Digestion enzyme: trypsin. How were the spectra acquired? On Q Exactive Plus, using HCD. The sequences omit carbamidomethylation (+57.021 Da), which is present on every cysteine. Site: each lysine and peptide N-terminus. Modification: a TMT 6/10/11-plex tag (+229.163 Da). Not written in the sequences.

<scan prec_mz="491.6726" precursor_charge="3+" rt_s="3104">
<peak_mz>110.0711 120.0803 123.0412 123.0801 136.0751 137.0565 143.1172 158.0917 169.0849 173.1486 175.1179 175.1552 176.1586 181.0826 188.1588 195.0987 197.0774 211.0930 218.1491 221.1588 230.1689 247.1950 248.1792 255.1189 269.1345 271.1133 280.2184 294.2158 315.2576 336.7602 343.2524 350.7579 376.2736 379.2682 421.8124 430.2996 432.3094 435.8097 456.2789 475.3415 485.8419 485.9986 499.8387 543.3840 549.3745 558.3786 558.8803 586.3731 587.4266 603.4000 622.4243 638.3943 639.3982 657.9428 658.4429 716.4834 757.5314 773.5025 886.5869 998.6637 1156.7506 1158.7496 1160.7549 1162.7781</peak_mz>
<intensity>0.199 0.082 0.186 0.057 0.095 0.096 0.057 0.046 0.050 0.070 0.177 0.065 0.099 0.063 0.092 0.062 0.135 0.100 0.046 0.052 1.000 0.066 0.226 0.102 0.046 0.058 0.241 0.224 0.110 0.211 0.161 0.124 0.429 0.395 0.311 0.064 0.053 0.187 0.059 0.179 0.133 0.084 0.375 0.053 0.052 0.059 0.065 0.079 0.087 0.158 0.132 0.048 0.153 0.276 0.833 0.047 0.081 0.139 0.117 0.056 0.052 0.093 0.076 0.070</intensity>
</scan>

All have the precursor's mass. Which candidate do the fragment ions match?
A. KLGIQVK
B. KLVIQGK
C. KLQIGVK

A fits best.

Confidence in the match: 0.99
Peak annotations: y_1 at 376.2736, y_2 at 475.3415, y_3 at 603.4000, y_4 at 716.4834, y_5 at 773.5025, y_6 at 886.5869, b_1 at 587.4266, b_1^2+ at 294.2158, b_2^2+ at 350.7579, b_3 at 757.5314, b_3^2+ at 379.2682, b_4^2+ at 435.8097, b_5 at 998.6637, b_5^2+ at 499.8387, b_6^2+ at 549.3745, y_3-17 at 586.3731, p-17^3+ at 485.9986, tag ion at 230.1689